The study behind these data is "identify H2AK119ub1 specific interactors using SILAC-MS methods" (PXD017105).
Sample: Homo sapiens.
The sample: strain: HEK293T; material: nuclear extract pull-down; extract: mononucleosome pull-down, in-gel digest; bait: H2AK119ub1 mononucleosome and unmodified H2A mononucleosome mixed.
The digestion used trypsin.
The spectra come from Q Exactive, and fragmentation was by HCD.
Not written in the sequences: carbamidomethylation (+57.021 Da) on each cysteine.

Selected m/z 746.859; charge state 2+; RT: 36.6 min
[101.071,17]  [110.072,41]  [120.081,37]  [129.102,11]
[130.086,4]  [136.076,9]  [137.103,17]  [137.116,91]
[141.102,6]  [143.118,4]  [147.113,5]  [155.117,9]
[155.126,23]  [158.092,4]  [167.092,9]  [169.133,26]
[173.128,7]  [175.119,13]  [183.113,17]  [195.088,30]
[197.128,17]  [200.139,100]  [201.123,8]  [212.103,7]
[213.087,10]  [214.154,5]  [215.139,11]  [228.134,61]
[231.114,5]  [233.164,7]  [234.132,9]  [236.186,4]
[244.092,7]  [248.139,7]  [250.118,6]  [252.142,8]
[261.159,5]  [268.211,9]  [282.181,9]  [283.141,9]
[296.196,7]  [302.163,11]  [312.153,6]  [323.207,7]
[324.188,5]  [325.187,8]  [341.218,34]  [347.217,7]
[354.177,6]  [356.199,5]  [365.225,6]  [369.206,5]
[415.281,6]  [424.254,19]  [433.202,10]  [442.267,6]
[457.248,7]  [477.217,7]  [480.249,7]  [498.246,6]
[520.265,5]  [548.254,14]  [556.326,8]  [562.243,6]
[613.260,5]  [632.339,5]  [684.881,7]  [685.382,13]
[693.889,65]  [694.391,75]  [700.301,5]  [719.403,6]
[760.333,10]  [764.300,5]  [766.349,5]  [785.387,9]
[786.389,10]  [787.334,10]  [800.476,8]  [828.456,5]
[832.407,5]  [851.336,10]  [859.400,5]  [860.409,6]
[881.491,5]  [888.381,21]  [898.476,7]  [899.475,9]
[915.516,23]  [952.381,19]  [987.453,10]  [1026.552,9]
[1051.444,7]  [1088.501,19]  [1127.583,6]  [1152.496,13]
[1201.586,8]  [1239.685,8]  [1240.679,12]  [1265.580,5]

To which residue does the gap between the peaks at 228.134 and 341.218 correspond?
The match is leucine or isoleucine (L/I): gap 113.084, residue mass 113.084.

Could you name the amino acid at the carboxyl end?
Lysine (K).

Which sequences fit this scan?
NLLTVTSSDEMM(ox)K(+8) (prob. 90%) or NLLTVTSSDEM(ox)MK(+8) (prob. 10%)
These differ only in where the modification sits.

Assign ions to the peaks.
137.116,y1-H2O
155.126,y1
200.139,a2
228.134,b2
302.163,y2
323.207,b3-H2O
324.188,b3-NH3
341.218,b3
369.206,y3-CH4SO
424.254,b4-H2O
433.202,y3
442.267,b4
498.246,y4-CH4SO
562.243,y4
700.301,y6-CH4SO
764.300,y6
787.334,y7-CH4SO
851.336,y7
888.381,y8-CH4SO
952.381,y8
987.453,y9-CH4SO
1051.444,y9
1088.501,y10-CH4SO
1152.496,y10
1201.586,y11-CH4SO
1265.580,y11